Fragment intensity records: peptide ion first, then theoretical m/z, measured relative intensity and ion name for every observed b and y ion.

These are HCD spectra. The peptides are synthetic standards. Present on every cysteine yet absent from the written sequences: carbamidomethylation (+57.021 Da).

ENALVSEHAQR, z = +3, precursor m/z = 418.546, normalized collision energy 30
175.1190:14 <y(1)>;244.0928:8 <b(2)>;256.1404:52 <y(4)++>;303.1775:11 <y(2)>;315.1299:3 <b(3)>
320.6617:13 <y(5)++>;364.1777:100 <y(6)++>;374.2146:41 <y(3)>;413.7119:99 <y(7)++>;470.2540:18 <y(8)++>
505.7725:11 <y(9)++>;511.2736:45 <y(4)>;562.7940:1 <y(10)++>;640.3162:23 <y(5)>;727.3482:79 <y(6)>
826.4166:21 <y(7)>;939.5007:3 <y(8)>

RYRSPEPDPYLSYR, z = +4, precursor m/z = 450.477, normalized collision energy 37
175.1190:27 <y(1)>;338.1823:8 <y(2)>;395.2037:23 <b(6)++>;425.2143:40 <y(3)>;443.7301:5 <b(7)++>
501.2436:100 <b(8)++>;538.2984:34 <y(4)>;549.7700:24 <b(9)++>;631.3016:7 <b(10)++>

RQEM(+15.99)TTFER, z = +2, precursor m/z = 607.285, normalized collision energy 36
175.1190:100 <y(1)>;285.1670:6 <b(2)>;414.2096:24 <b(3)>;451.2299:8 <y(3)>;552.2776:27 <y(4)>
653.3253:11 <y(5)>;662.2927:7 <b(5)>;1039.4513:8 <b(8)>

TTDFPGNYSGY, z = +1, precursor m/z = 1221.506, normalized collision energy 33
182.0812:5 <y(1)>;203.1026:9 <b(2)>;239.1026:5 <y(2)>;318.1296:41 <b(3)>;326.1347:7 <y(3)>
465.1980:7 <b(4)>;489.1980:9 <y(4)>;562.2507:5 <b(5)>;603.2409:3 <y(5)>;619.2722:3 <b(6)>
733.3151:3 <b(7)>;757.3151:100 <y(7)>;896.3785:6 <b(8)>;904.3835:9 <y(8)>;983.4105:1 <b(9)>

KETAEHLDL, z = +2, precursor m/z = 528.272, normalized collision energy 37
132.1019:29 <y(1)>;247.1288:45 <y(2)>;258.1448:24 <b(2)>;348.6692:62 <b(6)++>;360.2129:5 <y(3)>
462.7247:43 <b(8)++>;497.2718:43 <y(4)>;559.2722:68 <b(5)>;626.3144:7 <y(5)>;696.3311:100 <b(6)>
697.3515:32 <y(6)>;798.3992:34 <y(7)>;809.4152:8 <b(7)>;927.4418:22 <y(8)>

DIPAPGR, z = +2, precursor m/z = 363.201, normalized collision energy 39
175.1190:69 <y(1)>;232.1404:6 <y(2)>;249.1452:4 <y(5)++>;329.1932:100 <y(3)>;400.2303:41 <y(4)>
497.2831:67 <y(5)>